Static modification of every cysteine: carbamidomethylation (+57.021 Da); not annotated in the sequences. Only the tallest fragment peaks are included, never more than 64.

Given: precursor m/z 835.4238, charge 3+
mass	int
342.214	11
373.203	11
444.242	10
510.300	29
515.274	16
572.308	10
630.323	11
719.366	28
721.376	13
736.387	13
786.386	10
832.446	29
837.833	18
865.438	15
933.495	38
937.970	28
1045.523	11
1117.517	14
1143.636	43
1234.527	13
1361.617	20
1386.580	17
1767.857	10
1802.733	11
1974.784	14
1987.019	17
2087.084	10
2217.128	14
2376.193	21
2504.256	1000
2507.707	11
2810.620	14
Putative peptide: KCEVLCNQSNKPITLTVEQSR - 90%
Mass error: -1.1 ppm | Bond coverage: 7 of 20 | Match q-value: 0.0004 | Protein match: Transmembrane 9 superfamily member 4 (Tm9sf4, Q8BH24) | Neutral mass: 2503.250 Da | Stretches of unproven order: C2-E3, V4-L5, C6-K11, P12-I13, T16-R21
Marked peaks: 2504.256 parent; 1143.636 y_10; 933.495 y_8; 832.446 y_7; 719.366 y_6; 937.970 y_16^2; 2376.193 y_20; 1361.617 b_11; 515.274 y_9-NH3^2; 630.323 b_5; 1767.857 b_15-H2O; 2087.084 y_18; 786.386 b_13^2

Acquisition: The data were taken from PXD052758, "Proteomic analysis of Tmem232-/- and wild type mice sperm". This one is from Mus musculus. The sample: material: sperm from caudal epididymis; time: 8 weeks old; multiplexed genotypes: Tmem232 knockout and wild type. Cleaved with trypsin. The measurements were made on timsTOF Pro. Note that fragments of known charge are reported as if singly charged.